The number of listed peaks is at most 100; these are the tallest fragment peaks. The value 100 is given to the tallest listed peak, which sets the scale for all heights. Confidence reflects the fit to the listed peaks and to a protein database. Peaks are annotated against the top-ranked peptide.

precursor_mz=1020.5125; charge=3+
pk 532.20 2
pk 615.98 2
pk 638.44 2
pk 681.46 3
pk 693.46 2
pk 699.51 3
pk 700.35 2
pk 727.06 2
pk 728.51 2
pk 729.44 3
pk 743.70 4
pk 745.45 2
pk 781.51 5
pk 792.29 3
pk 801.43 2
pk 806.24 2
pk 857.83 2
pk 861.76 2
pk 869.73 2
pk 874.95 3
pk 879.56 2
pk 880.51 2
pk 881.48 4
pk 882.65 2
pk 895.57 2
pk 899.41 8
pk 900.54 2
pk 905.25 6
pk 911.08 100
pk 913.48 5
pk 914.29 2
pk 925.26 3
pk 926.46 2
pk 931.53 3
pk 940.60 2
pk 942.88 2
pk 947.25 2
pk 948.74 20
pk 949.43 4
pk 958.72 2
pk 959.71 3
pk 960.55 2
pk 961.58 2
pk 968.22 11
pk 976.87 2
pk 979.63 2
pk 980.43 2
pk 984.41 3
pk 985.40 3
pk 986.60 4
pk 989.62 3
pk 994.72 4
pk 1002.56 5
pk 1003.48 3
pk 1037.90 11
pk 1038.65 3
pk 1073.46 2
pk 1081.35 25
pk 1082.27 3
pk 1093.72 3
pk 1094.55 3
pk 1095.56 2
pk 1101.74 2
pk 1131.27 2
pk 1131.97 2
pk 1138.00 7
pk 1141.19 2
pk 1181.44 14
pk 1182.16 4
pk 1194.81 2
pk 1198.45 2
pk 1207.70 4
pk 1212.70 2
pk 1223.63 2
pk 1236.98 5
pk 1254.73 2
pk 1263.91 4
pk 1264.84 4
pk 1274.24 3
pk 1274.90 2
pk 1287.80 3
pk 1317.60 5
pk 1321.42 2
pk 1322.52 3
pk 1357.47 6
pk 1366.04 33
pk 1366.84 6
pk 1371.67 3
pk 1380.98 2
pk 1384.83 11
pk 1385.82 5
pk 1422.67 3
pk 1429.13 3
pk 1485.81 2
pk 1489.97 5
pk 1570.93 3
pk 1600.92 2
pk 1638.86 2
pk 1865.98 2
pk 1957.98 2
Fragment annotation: 781.51 = y7; 979.63 = y9; 1094.55 = y10; 1207.70 = y11; 1489.97 = y14; 745.45 = y14^2+; 1037.90 = y19^2+; 1081.35 = y20^2+; 1181.44 = y22^2+; 1366.04 = y26^2+; 911.08 = y26^3+; 948.74 = y27^3+; 699.51 = b7; 899.41 = b9; 986.60 = b10; 1212.70 = b12; 1570.93 = b15; 681.46 = b7-H2O; 881.48 = b9-H2O; 700.35 = b7 iso1; 882.65 = b9-H2O iso1; 900.54 = b9 iso1; 1095.56 = y10 iso1
Candidates, best first:
- SELPSGQSLSPETEKPNALDVVGYIEN(deam)GK (prob. 0.70)

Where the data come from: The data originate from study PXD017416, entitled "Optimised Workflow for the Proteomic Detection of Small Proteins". Sampled organism(s): Bacillus subtilis subsp. subtilis str. 168. Sample details: strain: 168 trp+; material: cells; extract: trypsin digest; method: LTQ Orbitrap Elite, CID. Proteins were proteolysed with trypsin. Fragmentation was carried out by CID. Low-resolution MS/MS; allow 0.5 m/z on fragment masses.